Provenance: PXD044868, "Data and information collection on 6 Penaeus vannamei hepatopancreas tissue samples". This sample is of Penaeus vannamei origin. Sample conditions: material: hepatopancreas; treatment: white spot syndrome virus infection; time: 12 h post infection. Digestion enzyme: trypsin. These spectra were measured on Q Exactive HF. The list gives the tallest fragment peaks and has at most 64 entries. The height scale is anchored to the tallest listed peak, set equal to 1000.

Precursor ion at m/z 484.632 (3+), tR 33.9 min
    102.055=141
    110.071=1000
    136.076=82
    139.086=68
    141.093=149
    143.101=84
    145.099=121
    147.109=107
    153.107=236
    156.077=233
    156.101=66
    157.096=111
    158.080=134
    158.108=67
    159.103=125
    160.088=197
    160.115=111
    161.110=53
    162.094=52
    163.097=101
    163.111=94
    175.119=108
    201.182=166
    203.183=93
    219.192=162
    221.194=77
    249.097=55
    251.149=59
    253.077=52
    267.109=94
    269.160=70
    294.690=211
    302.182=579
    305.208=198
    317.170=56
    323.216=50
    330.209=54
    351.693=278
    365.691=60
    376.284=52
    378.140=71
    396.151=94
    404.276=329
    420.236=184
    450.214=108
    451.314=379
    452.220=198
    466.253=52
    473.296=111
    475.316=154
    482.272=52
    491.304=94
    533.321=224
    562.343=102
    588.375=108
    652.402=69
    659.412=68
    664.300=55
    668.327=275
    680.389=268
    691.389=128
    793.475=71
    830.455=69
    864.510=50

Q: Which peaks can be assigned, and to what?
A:
| m/z | ion |
|---|---|
| 451.314 | y1 +K(itraq8) |
| 588.375 | y2 +H |
| 294.690 | y2(2+) |
| 659.412 | y3 +A |
| 330.209 | y3(2+) |
| 420.236 | b1 +(itraq8)-D |
| 680.389 | b3 +FI |
| 793.475 | b4 +L |
| 864.510 | b5 +A |
| 110.071 | immonium H |

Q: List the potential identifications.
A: {"(itraq8)-DFILAHK(itraq8)": "85%"}